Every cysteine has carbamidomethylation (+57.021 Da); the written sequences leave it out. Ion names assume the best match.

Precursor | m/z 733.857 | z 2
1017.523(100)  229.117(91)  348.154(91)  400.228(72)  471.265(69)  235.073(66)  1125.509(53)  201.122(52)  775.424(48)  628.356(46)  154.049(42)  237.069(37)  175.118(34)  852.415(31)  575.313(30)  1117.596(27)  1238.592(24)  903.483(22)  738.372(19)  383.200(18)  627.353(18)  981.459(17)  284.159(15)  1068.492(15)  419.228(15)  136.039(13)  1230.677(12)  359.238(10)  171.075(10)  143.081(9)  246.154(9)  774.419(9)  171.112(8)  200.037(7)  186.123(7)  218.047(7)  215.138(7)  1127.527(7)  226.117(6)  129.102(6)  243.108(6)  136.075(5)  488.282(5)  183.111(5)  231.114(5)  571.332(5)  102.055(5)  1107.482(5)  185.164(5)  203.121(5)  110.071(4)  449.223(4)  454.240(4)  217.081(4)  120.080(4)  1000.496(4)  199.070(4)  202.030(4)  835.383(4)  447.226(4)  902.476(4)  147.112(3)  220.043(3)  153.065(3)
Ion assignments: 175.118 (y(1)) | 246.154 (y(2)) | 359.238 (y(3)) | 488.282 (y(4)) | 575.313 (y(5)) | 738.372 (y(6)) | 852.415 (y(7)) | 981.459 (y(8)) | 1068.492 (y(9)) | 1125.509 (y(10)) | 1238.592 (y(11)) | 229.117 (b(2)) | 835.383 (y(7)-NH3) | 201.122 (a(2)) | 102.055 (immonium E) | 136.075 (immonium Y)
Possible peptides:
  VEIGSENYSEIAR [very strong]
Chemical formula: C62H99N17O24
Matched intensity: 31%
Backbone bonds with an ion: 11 of 12
Observed mass: 1465.699 Da
Order not shown by the fragments: V1-E2

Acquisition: Proteolytic enzyme: trypsin. Acquisition instrument: Q Exactive. Peaks come from MaxQuant's processed lists, in which most multiply charged fragments are given as 1+.